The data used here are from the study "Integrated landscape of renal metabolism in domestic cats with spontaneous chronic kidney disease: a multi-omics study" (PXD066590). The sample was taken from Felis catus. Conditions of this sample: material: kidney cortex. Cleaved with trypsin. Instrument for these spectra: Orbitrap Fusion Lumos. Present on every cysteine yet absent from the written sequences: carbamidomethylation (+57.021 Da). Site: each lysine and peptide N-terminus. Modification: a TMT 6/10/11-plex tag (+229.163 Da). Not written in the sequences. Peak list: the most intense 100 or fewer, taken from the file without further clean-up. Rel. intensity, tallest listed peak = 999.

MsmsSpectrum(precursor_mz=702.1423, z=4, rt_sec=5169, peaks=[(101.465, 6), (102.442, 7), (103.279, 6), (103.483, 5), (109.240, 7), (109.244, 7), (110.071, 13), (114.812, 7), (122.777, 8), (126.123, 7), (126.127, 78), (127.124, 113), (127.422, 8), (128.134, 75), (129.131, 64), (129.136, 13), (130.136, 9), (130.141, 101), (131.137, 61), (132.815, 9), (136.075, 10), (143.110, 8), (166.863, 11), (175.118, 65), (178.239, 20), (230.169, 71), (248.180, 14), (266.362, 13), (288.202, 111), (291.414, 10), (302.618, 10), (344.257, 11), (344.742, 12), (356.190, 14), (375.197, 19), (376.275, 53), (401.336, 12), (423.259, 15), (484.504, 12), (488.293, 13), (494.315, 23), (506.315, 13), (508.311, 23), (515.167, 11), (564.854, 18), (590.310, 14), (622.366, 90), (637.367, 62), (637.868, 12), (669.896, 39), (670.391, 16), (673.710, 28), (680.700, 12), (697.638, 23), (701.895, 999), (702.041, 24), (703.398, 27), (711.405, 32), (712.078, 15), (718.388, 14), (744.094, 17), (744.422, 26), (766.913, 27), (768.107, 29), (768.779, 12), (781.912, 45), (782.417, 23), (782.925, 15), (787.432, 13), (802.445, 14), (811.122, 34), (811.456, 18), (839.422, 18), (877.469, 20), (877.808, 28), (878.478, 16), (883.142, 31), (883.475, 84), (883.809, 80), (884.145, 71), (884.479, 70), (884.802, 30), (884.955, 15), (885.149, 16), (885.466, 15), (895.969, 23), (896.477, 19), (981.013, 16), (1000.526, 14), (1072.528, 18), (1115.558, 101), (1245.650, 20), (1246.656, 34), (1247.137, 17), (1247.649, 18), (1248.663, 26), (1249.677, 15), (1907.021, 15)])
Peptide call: KEEGIIDSSDKEIVAEAER - 0.99
Molecular formula: C112[13C]12H208N27[15N]3O42 | Monoisotopic mass: 2804.5376 Da | Precursor error: +0.9 ppm | Bonds covered: 11 of 18 | Protein: Eukaryotic translation initiation factor 5 (EIF5, A0ABI7X9P6) | Protein's organism: Felis catus | Measured neutral mass: 2804.540 Da | Order taken from the database: K1-E3, G4-I5, S8-D10, K11-E12, A17-E18
Ions assigned: 175.118 y1 +R; 375.197 y3 +AE; 787.432 y7; 637.367 y9++ +KE; 781.912 y12++ +SSD; 839.422 y13++ +D; 895.969 y14++ +I; 981.013 y16++ +GI; 423.259 b3++ +KEE; 508.311 b5++ +GI; 564.854 b6++ +I; 622.366 b7++ +D; 766.913 b10++ +SSD; 673.710 b12+++ +KE; 711.405 b13+++ +I; 744.422 b14+++ +V; 768.107 b15+++ +A; 811.122 b16+++ +E; 697.638 precursor-H2O++++; 230.169 intact tag; 126.123 reporter ion; 126.127 reporter ion; 127.124 reporter ion; 128.134 reporter ion; 129.131 reporter ion; 129.136 reporter ion; 130.136 reporter ion; 130.141 reporter ion; 131.137 reporter ion; 637.868 y9++ M+1; 782.417 y12++ M+1; 782.925 y12++ M+2; 811.456 b16+++ M+1; 896.477 y14++ M+1